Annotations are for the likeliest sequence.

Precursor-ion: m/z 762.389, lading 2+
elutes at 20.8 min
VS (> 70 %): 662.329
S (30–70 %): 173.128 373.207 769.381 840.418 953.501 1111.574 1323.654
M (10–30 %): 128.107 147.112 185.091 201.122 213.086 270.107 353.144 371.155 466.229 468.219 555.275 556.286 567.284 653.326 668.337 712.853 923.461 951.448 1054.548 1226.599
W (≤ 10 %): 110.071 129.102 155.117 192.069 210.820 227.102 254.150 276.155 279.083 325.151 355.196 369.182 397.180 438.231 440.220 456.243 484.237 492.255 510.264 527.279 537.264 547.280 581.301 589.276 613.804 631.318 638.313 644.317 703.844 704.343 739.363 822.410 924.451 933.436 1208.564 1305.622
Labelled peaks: y1 (147.112), y2 (276.155), y3 (373.207), y4 (510.264), y5 (567.284), y6 (668.337), y7 (769.381), y8 (840.418), y9 (953.501), y10 (1054.548), y11 (1111.574), y11^2 (556.286), y12 (1226.599), y12^2 (613.804), y13 (1323.654), y13^2 (662.329), y14^2 (712.853), b2 (201.122), y1-H2O (129.102), y3-H2O (355.196), y4-H2O (492.255), y8-H2O (822.410), y11-H2O^2 (547.280), y13-H2O^2 (653.326), y14-H2O^2 (703.844), y14-NH3^2 (704.343), a2 (173.128), internal-PN(+0.98)-CO (185.091), internal-PN(+0.98) (213.086), internal-PE (227.102), internal-PN(+0.98)G (270.107), internal-TPN(+0.98)G (371.155), internal-TTGH (397.180), internal-PN(+0.98)GTL (484.237), internal-PN(+0.98)GTLA (555.275), imm(H) (110.071)
Possible peptides:
#1 VTPN(+0.98)GTLATTGHPEK, 0.99
PTMs: deamidation on N4 | Chemical formula: C65H106N18O24 | Calculated mass: 1522.7627 Da | Share of listed intensity explained: 78% | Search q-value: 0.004 | Neutral mass: 1522.763 Da | Order taken from the database: none

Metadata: Proteins were digested with trypsin. What were the spectra measured on? Q Exactive HF.